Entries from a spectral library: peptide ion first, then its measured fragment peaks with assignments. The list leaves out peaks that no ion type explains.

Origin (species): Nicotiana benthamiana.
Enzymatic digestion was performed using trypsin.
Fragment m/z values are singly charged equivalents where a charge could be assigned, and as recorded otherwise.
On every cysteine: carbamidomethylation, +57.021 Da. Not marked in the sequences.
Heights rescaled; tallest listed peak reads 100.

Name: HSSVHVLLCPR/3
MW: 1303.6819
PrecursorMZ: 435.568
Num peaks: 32
110.072 100 immonium H
112.087 2 immonium R-NH3
133.043 6 immonium C(cam)
158.092 2 y1-NH3
175.119 15 y1
185.165 5 int. VL-CO
209.140 3 int. VH-CO
213.160 3 int. VL
225.098 7 b2
237.134 3 int. VH
255.145 13 y2-NH3
272.171 9 y2
294.119 3 b3-H2O
312.130 3 b3
315.161 1 b6-H2O^2
383.203 7 a4
393.187 19 b4-H2O
411.198 34 b4
415.175 4 y3-NH3
432.201 13 y3
520.262 14 a5
530.247 12 b5-H2O
545.286 45 y4
548.257 81 b5
619.330 4 a6
647.325 19 b6
658.370 75 y5
757.438 31 y6
760.407 3 b7
894.496 7 y7
1167.631 2 y10
1304.688 3 p
Certainty: very strong, 99%

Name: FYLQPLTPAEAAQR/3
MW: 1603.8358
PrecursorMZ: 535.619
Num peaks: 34
101.071 6 immonium Q
102.055 5 immonium E
120.081 30 immonium F
136.076 24 immonium Y
141.102 12 int. PA-CO
158.092 3 y1-NH3
169.097 12 int. PA
175.119 13 y1
183.149 9 int. PL-CO
187.144 3 int. LT-CO
197.128 9 int. LT-H2O
211.144 7 int. PL
215.139 4 int. LT
242.150 7 int. LQ
283.144 37 a2
294.181 7 int. PLT-H2O
298.139 5 int. PAE
311.139 24 b2
312.191 17 int. PLT
374.215 7 y3
405.213 4 int. YLQ
424.223 8 b3
445.251 20 y4
552.281 18 b4
556.285 2 y5-H2O
574.294 27 y5
645.331 26 y6
649.335 7 b5
725.358 3 y7-NH3
742.384 100 y7
762.420 2 b6
843.432 18 y8
1035.558 6 y10-H2O
1053.568 4 y10
Certainty: very strong, 99%

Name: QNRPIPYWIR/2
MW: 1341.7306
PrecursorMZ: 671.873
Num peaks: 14
136.076 2 immonium Y
159.092 2 immonium W
175.119 6 y1
271.176 1 y2-NH3
382.183 1 b3-NH3
399.209 3 b3
609.347 1 b5
734.398 5 y5
869.462 2 b7
944.535 9 y7
1055.540 2 b8
1140.630 3 a9
1168.626 2 b9
1342.738 100 p
Certainty: very strong, 99%

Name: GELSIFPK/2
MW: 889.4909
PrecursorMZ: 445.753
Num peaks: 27
102.055 8 immonium E
120.081 7 immonium F
129.102 9 y1-H2O
130.086 3 y1-NH3
147.113 13 y1
159.076 83 a2
173.129 8 int. LS-CO
187.071 82 b2
201.123 11 int. LS
217.134 1 int. FP-CO
226.155 12 y2-H2O
244.166 92 y2
245.129 2 int. FP
296.197 9 int. LSI-H2O
300.155 6 b3
314.207 5 int. LSI
348.192 2 int. SIF
352.721 3 y6^2
369.176 5 b4-H2O
387.187 2 b4
391.234 40 y3
461.276 2 int. LSIF
504.318 20 y4
591.350 93 y5
686.424 6 y6-H2O
704.435 100 y6
815.466 2 y7-H2O
Certainty: very strong, 99%